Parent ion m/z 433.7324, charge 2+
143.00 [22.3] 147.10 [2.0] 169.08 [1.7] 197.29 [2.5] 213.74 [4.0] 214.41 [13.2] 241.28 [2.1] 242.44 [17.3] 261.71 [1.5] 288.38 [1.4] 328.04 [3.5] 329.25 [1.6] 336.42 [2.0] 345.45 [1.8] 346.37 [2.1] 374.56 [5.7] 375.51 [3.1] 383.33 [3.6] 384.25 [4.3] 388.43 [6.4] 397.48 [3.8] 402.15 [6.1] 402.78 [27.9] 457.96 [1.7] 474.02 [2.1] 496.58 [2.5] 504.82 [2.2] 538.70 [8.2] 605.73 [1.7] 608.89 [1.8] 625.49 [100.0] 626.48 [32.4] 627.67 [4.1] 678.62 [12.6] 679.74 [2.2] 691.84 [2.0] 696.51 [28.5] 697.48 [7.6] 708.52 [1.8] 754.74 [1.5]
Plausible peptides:
- K(+42.01)ASYIDK (very likely)
PTMs: acetylation on K1
Formula: C39H63N9O13
Neutral mass: 865.450 Da
Stretches of unproven order: Y4-K7
Peak identities: y4 = 538.70, y5 = 625.49, y6 = 696.51, b2 = 242.44, y6-H2O = 678.62, a2 = 214.41, y5 M+1 = 626.48, y6-H2O M+1 = 679.74, y6 M+1 = 697.48

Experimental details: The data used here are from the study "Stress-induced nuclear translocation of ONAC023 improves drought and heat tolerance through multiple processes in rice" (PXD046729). Sample from Oryza sativa. Conditions of this sample: strain: Zhonghua 11 (japonica); material: seedlings; extract: anti-FLAG immunoprecipitation, in-gel trypsin digest. Run on LTQ Orbitrap Velos. Low-resolution MS/MS; allow 0.5 m/z on fragment masses.